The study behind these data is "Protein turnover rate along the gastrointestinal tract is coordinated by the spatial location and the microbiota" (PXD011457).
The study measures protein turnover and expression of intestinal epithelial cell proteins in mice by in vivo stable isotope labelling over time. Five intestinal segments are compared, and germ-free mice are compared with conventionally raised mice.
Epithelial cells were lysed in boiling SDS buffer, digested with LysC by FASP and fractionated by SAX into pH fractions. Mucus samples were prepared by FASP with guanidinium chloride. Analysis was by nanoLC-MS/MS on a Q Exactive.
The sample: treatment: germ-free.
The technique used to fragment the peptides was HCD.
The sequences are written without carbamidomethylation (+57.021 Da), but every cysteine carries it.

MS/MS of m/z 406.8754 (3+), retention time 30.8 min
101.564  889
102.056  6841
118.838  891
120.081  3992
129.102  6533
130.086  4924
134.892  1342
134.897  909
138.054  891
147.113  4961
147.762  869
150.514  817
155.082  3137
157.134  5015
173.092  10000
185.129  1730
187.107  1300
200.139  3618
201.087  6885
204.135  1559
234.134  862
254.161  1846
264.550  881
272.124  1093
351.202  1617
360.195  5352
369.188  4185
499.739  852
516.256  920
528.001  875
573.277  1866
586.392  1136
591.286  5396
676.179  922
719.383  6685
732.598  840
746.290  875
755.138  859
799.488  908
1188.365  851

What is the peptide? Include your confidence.
1. AEAIDPRDFGK (confidence 99%)

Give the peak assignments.
  147.113 y1+ +K
  204.135 y2+ +G
  351.202 y3+ +F
  719.383 y6+ +PRD
  360.195 y6++
  201.087 b2+ +AE
  272.124 b3+ +A
  129.102 y1-H2O+
  130.086 y1-NH3+
  187.107 y2-NH3+
  173.092 a2+
  157.134 int AI-CO
  185.129 int AI
  254.161 int PR
  369.188 int DPR
  516.256 int PRDF
  573.277 int PRDFG
  102.056 immonium E
  120.081 immonium F

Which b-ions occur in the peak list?
b2 and b3.

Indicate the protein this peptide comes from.
Mucin-2 (Fcgbpl1, E9PVG8), residues 604 to 614.

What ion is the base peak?
m/z 173.092 = a2+; the first 2 residues (AE), charge 1+, minus CO.